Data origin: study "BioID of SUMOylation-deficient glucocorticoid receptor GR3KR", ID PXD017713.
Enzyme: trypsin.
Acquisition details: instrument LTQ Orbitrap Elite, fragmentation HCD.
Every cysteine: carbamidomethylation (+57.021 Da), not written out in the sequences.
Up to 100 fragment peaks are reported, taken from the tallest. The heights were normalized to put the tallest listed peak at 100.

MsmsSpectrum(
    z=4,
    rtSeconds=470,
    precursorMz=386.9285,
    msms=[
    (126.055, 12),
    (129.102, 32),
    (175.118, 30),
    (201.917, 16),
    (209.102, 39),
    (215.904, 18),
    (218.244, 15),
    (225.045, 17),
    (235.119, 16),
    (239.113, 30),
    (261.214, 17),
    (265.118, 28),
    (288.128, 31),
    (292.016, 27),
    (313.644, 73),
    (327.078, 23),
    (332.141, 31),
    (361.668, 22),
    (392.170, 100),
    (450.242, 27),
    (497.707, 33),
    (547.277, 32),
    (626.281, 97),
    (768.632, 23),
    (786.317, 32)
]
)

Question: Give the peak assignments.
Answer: y1+ at 175.118 | y3+ at 392.170 | y4++ at 265.118 | y5+ at 626.281 | y5++ at 313.644 | y6+ at 786.317 | y8++ at 497.707 | y8+++ at 332.141 | y13++++ at 361.668 | b2+ at 239.113 | int. HA at 209.102 | int. PH at 235.119

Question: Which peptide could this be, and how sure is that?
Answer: THAGALHACPHCGR [0.99]